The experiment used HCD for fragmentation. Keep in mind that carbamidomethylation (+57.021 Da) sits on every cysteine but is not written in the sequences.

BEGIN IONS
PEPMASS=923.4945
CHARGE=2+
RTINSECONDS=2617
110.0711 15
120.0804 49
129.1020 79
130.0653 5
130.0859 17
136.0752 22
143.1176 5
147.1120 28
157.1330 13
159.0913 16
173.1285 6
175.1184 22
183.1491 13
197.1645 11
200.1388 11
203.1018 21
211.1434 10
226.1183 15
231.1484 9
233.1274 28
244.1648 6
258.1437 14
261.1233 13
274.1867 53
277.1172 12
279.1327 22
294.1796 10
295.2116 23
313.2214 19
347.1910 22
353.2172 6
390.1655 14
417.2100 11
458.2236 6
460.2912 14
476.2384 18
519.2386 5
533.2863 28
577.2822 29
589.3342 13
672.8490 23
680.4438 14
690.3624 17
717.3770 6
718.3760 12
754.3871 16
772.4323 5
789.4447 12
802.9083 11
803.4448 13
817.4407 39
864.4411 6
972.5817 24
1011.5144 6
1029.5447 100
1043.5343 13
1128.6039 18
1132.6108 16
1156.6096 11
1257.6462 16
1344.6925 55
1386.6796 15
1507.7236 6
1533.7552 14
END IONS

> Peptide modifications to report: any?
No, none.

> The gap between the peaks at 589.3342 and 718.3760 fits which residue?
Observed difference: 129.0418. Matching residue: glutamate (E). Residue mass: 129.0426.

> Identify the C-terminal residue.
K (lysine).

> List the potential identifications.
1. KALFEEVPELLTEAEK [99%]

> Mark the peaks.
mz,ion
120.0804,imm(F)
129.1020,y(1)-H2O
130.0859,y(1)-NH3
147.1120,y(1)
200.1388,b(2)
258.1437,y(2)-H2O
277.1172,internal FE
295.2116,b(3)-H2O
313.2214,b(3)
347.1910,y(3)
458.2236,y(4)-H2O
460.2912,b(4)
476.2384,y(4)
519.2386,internal LFEE
577.2822,y(5)
589.3342,b(5)
690.3624,y(6)
718.3760,b(6)
789.4447,a(7)
803.4448,y(7)
817.4407,b(7)
1011.5144,y(9)-H2O
1029.5447,y(9)
1043.5343,b(9)
1128.6039,y(10)
1156.6096,b(10)
1257.6462,y(11)
1386.6796,y(12)
1533.7552,y(13)